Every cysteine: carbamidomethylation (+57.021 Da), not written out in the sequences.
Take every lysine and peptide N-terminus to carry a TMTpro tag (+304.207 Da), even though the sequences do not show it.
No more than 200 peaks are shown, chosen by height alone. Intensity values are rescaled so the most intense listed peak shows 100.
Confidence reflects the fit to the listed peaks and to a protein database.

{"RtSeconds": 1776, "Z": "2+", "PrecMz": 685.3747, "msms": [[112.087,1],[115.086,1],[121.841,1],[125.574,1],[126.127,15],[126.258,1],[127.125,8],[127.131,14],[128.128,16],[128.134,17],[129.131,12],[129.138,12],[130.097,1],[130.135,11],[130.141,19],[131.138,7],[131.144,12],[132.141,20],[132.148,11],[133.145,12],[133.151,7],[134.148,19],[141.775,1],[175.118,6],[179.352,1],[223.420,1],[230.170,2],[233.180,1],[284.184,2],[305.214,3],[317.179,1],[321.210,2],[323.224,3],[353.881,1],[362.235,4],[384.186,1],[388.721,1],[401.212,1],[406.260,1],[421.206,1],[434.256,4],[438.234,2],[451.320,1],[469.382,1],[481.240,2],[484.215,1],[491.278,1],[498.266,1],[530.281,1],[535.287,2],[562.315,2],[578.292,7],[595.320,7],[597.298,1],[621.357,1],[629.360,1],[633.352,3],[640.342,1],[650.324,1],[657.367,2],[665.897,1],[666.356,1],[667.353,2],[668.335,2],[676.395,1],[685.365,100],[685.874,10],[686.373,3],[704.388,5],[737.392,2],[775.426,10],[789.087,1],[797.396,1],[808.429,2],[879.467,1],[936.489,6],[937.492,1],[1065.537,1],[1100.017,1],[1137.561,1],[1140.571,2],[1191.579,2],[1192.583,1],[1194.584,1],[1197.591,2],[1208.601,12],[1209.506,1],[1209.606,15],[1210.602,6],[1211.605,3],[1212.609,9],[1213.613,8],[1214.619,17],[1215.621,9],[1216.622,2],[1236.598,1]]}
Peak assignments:
175.118  y1 +R
401.212  y3 +PE
498.266  y4 +P
595.320  y5 +P
666.356  y6 +A
737.392  y7 +A
808.429  y8 +A
879.467  y9 +A
936.489  y10 +G
434.256  b1 +E
491.278  b2 +G
562.315  b3 +A
633.352  b4 +A
704.388  b5 +A
775.426  b6 +A
384.186  y3-NH3
481.240  y4-NH3
578.292  y5-NH3
406.260  a1
676.395  a5
421.206  int(PPPE)
112.087  imm(R-NH3)
305.214  tag ion
126.127  reporter
127.125  reporter
127.131  reporter
128.128  reporter
128.134  reporter
129.131  reporter
129.138  reporter
130.135  reporter
130.141  reporter
131.138  reporter
131.144  reporter
132.141  reporter
132.148  reporter
133.145  reporter
133.151  reporter
134.148  reporter
937.492  y10 M+1
Putative IDs:
1) EGAAAAPPPER	0.99
Elemental formula: C53[13C]7H97N15[15N]2O19
Precursor error: +1.9 ppm
Share of listed intensity explained: 53%
Backbone bonds with an ion: 9 of 10
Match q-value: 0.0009
Measured neutral mass: 1368.735 Da
Order not shown by the fragments: P9-E10

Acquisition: The sample analysed here came from Homo sapiens. Digestion was done with trypsin. Fragment spectra were generated by HCD and measured on Orbitrap Exploris 480.